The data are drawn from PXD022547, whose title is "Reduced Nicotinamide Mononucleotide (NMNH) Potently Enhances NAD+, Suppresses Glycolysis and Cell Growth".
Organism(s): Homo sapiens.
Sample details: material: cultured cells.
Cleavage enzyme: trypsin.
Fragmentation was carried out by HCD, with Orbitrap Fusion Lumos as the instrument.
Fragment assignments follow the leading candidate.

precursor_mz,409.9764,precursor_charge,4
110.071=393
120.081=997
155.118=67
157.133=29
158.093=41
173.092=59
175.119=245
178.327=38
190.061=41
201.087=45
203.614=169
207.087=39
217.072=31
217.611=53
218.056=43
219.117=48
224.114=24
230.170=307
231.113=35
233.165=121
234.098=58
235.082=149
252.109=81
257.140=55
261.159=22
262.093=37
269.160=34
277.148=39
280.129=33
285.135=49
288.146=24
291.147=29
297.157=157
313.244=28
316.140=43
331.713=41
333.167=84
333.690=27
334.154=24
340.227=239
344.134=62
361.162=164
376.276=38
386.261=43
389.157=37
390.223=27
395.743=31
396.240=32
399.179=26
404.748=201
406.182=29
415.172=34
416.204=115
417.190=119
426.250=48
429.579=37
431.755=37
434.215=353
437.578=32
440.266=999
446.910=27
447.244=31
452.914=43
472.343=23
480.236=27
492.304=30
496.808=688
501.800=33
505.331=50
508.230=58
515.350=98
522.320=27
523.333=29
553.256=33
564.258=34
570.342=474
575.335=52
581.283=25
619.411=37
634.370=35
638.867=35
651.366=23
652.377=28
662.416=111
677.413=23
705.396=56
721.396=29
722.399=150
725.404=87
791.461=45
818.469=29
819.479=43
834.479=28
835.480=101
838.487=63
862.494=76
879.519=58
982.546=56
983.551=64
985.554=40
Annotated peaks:
m/z 175.119: y1 +R
m/z 340.227: y3++ +FK[+229.1629]
m/z 404.748: y4++ +E
m/z 879.519: y5 +A
m/z 440.266: y5++
m/z 496.808: y6++ +I
m/z 570.342: y7++ +F
m/z 638.867: y8++ +H
m/z 426.250: y8+++
m/z 553.256: b9++
m/z 158.093: y1-NH3
m/z 515.350: y2-NH3
m/z 662.416: y3-NH3
m/z 331.713: y3-NH3++
m/z 791.461: y4-NH3
m/z 395.743: y4-H2O++
m/z 862.494: y5-NH3
m/z 431.755: y5-NH3++
m/z 297.157: b3-CH4SO
m/z 434.215: b4-CH4SO
m/z 581.283: b5-CH4SO
m/z 219.117: a2
m/z 173.092: internal AE-CO
m/z 201.087: internal AE
m/z 224.114: internal NH-CO
m/z 233.165: internal FI-CO
m/z 252.109: internal NH
m/z 257.140: internal HF-CO
m/z 261.159: internal FI
m/z 285.135: internal HF
m/z 399.179: internal NHF
m/z 505.331: internal FK[+229.1629]
m/z 110.071: H immonium
m/z 120.081: F immonium
m/z 230.170: whole tag
Best match: M[+15.9949]VNHFIAEFK[+229.1629]R - almost certain
Mods: oxidation on M1 and a TMT 6/10/11-plex tag on K10
Formula: C72[13C]4H118N19[15N]O18S
Calculated mass: 1635.8758 Da
Mass error: +0.4 ppm
Bonds covered: 8 of 10
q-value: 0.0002
Observed mass: 1635.876 Da
Residues the ladder does not order: M1-N3